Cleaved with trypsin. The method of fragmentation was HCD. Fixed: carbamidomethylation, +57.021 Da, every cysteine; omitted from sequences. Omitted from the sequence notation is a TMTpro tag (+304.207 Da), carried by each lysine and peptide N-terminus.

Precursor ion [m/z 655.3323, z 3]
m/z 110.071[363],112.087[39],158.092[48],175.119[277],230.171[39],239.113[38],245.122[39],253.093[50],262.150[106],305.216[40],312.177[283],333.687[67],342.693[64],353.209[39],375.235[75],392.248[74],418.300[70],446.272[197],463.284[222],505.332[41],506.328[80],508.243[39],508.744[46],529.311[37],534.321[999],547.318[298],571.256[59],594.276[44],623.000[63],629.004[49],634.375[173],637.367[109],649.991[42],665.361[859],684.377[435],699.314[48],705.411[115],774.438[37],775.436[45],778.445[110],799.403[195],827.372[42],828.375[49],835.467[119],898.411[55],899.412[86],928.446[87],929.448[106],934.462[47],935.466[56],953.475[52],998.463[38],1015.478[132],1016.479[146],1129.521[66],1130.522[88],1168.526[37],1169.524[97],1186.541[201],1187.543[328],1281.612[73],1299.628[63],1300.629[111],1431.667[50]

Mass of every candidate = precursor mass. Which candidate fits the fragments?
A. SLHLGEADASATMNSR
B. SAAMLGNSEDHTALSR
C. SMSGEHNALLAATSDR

Best fit: B

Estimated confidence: 99%
Marked peaks: 534.321 b3, 665.361 b4, 684.377 y6, 110.071 H immonium, 547.318 y5, 175.119 y1, 463.284 b2, 1186.541 y11, 446.272 y4, 799.403 y7, 1016.479 y9 13C, 1015.478 y9, 835.467 b6, 778.445 b5, 637.367 a4, 262.150 y2, 1169.524 y11-NH3, 1130.522 y10 13C, 928.446 y8, 506.328 a3, 375.235 y3, 392.248 b1, 1281.612 y12-H2O, 333.687 y6-H2O^2+, 1129.521 y10, 342.693 y6^2+, 1299.628 y12, 253.093 internal DH, 158.092 y1-NH3, 508.744 y9^2+ 13C, 305.216 cleaved tag, 508.243 y9^2+, 245.122 y2-NH3, 112.087 R-NH3 immonium, 239.113 internal HT, 1168.526 y11-H2O, 529.311 y5-H2O